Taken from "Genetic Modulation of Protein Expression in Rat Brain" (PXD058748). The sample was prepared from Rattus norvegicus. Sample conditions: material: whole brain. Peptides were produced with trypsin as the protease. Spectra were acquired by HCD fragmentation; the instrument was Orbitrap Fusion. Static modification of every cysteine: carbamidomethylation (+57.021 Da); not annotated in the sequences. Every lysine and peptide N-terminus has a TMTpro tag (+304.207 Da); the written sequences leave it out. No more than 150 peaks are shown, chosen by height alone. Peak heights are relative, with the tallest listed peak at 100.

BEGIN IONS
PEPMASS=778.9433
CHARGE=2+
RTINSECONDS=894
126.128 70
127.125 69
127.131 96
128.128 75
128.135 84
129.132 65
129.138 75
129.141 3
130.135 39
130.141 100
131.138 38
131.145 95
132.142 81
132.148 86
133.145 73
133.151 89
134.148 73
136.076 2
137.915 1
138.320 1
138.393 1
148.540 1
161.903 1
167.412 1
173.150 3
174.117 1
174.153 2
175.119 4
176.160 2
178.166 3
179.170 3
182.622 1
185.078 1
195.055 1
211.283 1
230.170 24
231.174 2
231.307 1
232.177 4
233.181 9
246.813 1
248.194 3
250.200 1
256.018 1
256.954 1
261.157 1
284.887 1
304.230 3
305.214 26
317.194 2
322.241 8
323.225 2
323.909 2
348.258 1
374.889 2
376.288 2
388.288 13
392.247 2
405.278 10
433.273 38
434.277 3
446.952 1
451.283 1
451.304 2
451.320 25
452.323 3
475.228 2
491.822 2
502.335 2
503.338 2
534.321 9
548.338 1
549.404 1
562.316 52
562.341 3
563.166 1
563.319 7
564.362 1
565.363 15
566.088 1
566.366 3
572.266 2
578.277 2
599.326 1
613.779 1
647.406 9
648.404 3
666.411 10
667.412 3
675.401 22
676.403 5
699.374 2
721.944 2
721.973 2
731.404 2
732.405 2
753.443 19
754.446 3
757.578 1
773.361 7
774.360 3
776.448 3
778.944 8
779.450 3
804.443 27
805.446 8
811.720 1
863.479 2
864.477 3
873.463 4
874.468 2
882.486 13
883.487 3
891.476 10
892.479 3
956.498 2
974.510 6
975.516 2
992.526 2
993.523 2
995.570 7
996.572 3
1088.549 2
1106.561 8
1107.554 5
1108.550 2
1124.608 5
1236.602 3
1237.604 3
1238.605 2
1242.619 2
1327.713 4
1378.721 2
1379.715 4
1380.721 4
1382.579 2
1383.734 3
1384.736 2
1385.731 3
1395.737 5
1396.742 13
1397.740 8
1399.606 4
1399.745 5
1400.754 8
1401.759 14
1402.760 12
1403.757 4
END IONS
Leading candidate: QEIESTNK
ID confidence: 99%
Modifications: only the fixed ones
Chemical formula: C54[13C]14H115N13[15N]4O23
Calculated monoisotopic mass: 1555.8703 Da
Mass error: +1.1 ppm
Explained intensity: 85%
Cleavages seen: 7 of 7
Protein's organism: Rattus norvegicus
Precursor neutral mass: 1555.872 Da
Residues whose order the peaks leave open: none
Ions assigned: 451.320 (y1), 565.363 (y2), 666.411 (y3), 753.443 (y4), 882.486 (y5), 995.570 (y6), 1124.608 (y7), 433.273 (b1), 562.316 (b2), 675.401 (b3), 804.443 (b4), 891.476 (b5), 992.526 (b6), 1106.561 (b7), 548.338 (y2-17), 648.404 (y3-18), 864.477 (y5-18), 873.463 (b5-18), 974.510 (b6-18), 1088.549 (b7-18), 405.278 (a1), 534.321 (a2), 647.406 (a3), 776.448 (a4), 863.479 (a5), 778.944 (prec^2), 305.214 (whole tag), 126.128 (reporter ion), 127.125 (reporter ion), 127.131 (reporter ion), 128.128 (reporter ion), 128.135 (reporter ion), 129.132 (reporter ion), 129.138 (reporter ion), 129.141 (reporter ion), 130.135 (reporter ion), 130.141 (reporter ion), 131.138 (reporter ion), 131.145 (reporter ion), 132.142 (reporter ion), 132.148 (reporter ion), 133.145 (reporter ion), 133.151 (reporter ion), 134.148 (reporter ion), 434.277 (b1 isotope), 452.323 (y1 isotope), 563.319 (b2 isotope), 566.366 (y2 isotope), 667.412 (y3 isotope), 676.403 (b3 isotope), 754.446 (y4 isotope), 779.450 (prec^2 isotope), 805.446 (b4 isotope), 874.468 (b5-18 isotope), 883.487 (y5 isotope), 892.479 (b5 isotope), 975.516 (b6-18 isotope), 993.523 (b6 isotope), 996.572 (y6 isotope)